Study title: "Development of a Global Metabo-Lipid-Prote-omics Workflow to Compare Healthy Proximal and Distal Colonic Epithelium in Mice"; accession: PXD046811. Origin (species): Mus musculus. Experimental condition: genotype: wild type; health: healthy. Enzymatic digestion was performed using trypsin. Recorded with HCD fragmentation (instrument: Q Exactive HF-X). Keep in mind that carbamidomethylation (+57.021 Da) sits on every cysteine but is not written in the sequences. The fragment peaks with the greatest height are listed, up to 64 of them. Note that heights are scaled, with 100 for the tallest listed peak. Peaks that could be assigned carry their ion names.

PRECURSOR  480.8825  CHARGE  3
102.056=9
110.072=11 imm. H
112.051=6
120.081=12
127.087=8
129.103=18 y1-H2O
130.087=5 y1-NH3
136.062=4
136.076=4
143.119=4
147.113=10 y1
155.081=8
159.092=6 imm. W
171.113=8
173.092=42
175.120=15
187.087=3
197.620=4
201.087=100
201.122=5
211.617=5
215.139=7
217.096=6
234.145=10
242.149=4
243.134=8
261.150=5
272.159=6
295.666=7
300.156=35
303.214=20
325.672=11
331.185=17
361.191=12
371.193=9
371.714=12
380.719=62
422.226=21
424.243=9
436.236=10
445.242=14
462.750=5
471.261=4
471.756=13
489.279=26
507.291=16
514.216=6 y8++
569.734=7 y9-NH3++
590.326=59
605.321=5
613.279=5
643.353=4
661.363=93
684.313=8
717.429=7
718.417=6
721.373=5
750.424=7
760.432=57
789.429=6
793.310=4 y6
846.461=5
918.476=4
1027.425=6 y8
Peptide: VWQPHSCMMHK - low, 55% / something else - low, 45%
Observed mass: 1439.626 Da